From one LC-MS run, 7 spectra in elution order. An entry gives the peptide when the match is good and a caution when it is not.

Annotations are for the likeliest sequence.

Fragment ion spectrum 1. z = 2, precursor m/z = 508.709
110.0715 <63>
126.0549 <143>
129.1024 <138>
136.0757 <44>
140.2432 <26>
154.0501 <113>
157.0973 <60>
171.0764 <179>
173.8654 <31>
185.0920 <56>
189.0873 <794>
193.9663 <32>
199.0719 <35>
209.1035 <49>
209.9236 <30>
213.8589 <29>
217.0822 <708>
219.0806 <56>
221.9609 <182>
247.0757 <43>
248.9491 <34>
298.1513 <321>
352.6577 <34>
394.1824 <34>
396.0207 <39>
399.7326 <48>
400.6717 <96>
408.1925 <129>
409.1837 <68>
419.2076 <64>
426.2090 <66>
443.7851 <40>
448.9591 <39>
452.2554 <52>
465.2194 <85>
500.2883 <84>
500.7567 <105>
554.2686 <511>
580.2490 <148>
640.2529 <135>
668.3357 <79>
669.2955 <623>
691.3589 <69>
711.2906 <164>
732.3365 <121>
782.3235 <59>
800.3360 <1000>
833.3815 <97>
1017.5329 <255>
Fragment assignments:
* 298.1513 = y3
* 426.2090 = y4
* 554.2686 = y6
* 669.2955 = y7
* 800.3360 = y8
* 400.6717 = y8++
* 217.0822 = b2
* 409.1837 = y4-NH3
* 782.3235 = y8-H2O
* 199.0719 = b2-H2O
* 189.0873 = a2
* 209.1035 = internal HA
* 219.0806 = internal MD-CO
* 247.0757 = internal MD
* 394.1824 = internal GAQH
* 110.0715 = immonium H
Likeliest peptide: SEMDGAQHAA [fairly confident, 95%]
Calculated monoisotopic mass: 1015.4029 Da
Matched intensity: 61%
Bond coverage: 5 of 9
Source protein: NFX1-type zinc finger-containing protein 1 (ZNFX1, Q9P2E3)
Position in protein: 1891-1900
Species: Homo sapiens
Order taken from the database: S1-E2, G5-A6, H8-A10

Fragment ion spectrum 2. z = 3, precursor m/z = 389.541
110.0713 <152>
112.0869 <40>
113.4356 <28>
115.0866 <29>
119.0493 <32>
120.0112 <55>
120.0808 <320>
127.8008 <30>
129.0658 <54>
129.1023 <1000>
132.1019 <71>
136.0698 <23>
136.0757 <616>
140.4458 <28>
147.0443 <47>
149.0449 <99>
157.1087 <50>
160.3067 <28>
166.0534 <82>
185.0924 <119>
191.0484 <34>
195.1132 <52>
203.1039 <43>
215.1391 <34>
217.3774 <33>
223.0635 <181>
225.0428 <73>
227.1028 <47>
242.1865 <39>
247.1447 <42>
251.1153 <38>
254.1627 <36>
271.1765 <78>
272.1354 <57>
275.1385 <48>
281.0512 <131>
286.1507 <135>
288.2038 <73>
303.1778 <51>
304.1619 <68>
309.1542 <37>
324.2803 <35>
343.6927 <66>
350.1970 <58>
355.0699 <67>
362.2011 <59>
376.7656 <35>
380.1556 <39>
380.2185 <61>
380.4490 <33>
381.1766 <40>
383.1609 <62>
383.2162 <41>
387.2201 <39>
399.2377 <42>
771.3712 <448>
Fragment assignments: no assignments
Likeliest peptide: not identified

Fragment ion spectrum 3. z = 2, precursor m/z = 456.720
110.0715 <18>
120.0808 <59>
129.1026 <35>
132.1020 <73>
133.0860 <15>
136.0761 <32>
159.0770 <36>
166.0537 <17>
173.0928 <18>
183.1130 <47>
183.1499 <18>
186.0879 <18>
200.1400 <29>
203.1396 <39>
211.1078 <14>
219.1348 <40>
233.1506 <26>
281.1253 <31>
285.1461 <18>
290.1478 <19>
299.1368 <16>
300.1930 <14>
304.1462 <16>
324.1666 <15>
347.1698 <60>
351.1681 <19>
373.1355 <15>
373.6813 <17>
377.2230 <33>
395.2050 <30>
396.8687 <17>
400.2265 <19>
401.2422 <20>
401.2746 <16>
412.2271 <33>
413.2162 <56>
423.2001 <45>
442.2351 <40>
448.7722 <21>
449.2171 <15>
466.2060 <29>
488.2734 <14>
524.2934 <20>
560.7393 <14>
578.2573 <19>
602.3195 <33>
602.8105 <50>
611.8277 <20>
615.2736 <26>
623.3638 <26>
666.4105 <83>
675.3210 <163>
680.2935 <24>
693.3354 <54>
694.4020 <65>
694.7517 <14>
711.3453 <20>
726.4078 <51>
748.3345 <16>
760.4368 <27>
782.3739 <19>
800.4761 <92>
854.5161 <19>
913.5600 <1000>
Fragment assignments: no assignments
Likeliest peptide: no confident match

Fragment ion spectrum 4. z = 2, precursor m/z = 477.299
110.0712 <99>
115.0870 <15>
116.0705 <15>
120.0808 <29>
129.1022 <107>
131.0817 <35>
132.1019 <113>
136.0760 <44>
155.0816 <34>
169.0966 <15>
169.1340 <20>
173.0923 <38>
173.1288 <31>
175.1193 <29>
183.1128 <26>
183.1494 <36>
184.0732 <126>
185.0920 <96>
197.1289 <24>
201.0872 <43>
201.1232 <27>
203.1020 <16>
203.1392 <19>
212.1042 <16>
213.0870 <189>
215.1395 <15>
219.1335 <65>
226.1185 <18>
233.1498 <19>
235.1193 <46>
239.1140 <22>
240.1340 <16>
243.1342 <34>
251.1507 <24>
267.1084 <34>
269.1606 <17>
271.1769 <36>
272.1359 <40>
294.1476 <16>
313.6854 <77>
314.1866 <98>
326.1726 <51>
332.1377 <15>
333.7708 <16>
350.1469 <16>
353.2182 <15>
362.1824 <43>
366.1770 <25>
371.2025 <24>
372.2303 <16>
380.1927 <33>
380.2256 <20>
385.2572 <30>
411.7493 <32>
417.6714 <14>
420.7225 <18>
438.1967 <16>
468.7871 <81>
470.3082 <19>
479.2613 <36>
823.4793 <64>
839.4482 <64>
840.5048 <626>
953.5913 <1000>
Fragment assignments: no assignments
Likeliest peptide: no peptide assigned

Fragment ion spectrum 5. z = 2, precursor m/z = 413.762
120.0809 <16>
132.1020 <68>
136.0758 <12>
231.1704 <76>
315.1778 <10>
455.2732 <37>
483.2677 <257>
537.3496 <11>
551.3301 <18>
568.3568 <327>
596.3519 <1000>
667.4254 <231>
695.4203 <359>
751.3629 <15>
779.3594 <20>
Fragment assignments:
* 132.1020 = y1
* 231.1704 = y2
* 315.1778 = b3
* 483.2677 = b5
* 596.3519 = b6
* 695.4203 = b7
* 455.2732 = a5
* 568.3568 = a6
* 667.4254 = a7
Likeliest peptide: RTGPALVL [leaning, 75%] or RPGTALVL [doubtful, 15%]
More than one sequence is compatible with the scan.

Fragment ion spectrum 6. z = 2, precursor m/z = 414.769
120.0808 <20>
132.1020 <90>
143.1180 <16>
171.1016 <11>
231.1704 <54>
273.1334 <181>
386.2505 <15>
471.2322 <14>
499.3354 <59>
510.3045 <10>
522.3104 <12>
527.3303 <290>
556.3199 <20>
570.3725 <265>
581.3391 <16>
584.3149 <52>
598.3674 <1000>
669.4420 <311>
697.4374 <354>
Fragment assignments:
* 132.1020 = y1
* 231.1704 = y2
* 527.3303 = b5
* 598.3674 = b6
* 697.4374 = b7
* 510.3045 = b5-NH3
* 581.3391 = b6-NH3
* 499.3354 = a5
* 570.3725 = a6
* 669.4420 = a7
Likeliest peptide: RSVALAVL [leaning, 70%]

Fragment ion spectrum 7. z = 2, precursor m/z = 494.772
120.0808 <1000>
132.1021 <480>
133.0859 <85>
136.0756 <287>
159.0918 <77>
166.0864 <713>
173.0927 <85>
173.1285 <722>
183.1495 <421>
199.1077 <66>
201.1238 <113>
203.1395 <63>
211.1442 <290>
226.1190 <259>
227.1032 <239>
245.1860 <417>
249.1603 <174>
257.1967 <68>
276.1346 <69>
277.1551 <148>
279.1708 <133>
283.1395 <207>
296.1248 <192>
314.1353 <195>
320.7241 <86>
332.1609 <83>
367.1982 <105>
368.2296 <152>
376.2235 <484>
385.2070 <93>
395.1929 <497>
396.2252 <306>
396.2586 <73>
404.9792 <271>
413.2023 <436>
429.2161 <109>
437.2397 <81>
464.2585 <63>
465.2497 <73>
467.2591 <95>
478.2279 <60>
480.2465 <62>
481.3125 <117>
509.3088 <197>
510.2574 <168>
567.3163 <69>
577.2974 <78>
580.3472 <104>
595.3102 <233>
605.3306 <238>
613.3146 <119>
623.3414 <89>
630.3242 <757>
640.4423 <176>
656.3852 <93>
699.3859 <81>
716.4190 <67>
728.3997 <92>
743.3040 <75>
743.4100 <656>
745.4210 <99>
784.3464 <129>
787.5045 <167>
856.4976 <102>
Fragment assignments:
* 132.1021 = y1
* 279.1708 = y2
* 376.2235 = y3
* 227.1032 = b2
* 314.1353 = b3
* 413.2023 = b4
* 613.3146 = b6
* 296.1248 = b3-H2O
* 395.1929 = b4-H2O
* 595.3102 = b6-H2O
* 199.1077 = a2
* 385.2070 = a4
* 120.0808 = immonium F
Likeliest peptide: EPSVSIPFL [fairly confident, 95%]
Calculated monoisotopic mass: 987.5277 Da
Matched intensity: 31%
Bond coverage: 6 of 8
Source protein: Centrosomal protein of 170 kDa (CEP170, Q5SW79)
Position in protein: 448-456
Species: Homo sapiens
Order taken from the database: E1-P2, S5-I6

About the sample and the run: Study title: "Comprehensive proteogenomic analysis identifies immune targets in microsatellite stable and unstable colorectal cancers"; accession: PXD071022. Source organism: Homo sapiens. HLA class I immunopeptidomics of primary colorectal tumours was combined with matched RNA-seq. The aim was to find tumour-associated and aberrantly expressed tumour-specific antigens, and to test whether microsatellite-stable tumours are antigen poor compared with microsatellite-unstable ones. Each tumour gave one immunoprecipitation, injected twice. Recorded for this sample: material: primary tumor tissue (large intestine); clinical group: colorectal adenocarcinoma; extract: HLA class I peptides (W6/32 immunoprecipitation). The workflow contained no protease digestion step. Instrument | Orbitrap Ascend.